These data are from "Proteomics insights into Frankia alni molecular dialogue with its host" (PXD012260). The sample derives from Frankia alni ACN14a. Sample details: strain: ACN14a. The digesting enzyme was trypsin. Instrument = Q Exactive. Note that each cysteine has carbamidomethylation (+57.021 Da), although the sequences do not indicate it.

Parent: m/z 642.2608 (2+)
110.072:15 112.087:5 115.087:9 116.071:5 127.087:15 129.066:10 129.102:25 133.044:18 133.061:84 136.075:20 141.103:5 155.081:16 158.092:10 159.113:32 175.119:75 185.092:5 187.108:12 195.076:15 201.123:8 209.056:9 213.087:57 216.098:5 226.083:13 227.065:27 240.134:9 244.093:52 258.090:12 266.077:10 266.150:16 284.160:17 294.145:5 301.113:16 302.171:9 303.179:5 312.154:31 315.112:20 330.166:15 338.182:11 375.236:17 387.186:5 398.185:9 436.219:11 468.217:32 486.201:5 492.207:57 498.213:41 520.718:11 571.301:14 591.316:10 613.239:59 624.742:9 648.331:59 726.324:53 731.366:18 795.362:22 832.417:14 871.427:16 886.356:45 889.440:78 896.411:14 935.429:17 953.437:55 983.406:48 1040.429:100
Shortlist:
- DQGPCLDCYR | 99%
Modified residues: only the fixed ones
Chemical formula: C51H78N16O19S2
Calculated monoisotopic mass: 1282.5071 Da
Error: -0.0 ppm
Matched intensity: 48%
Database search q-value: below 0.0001
Source protein: ANTAR domain-containing protein (FRAAL3886, Q0RIY6)
Taxon: Frankia alni
Measured neutral mass: 1282.507 Da
Residues the ladder does not order: D1-Q2
Labelled peaks:
- 175.119: y1+
- 338.182: y2+
- 498.213: y3+
- 613.239: y4+
- 726.324: y5+
- 886.356: y6+
- 983.406: y7+
- 492.207: y7++
- 1040.429: y8+
- 520.718: y8++
- 244.093: b2+
- 301.113: b3+
- 158.092: y1-NH3+
- 226.083: b2-H2O+
- 227.065: b2-NH3+
- 216.098: a2+
- 127.087: GP-CO internal
- 155.081: GP internal
- 258.090: PC internal
- 315.112: GPC internal
- 486.201: PCLD internal
- 112.087: imm. R-NH3
- 133.044: imm. C(cam)
- 136.075: imm. Y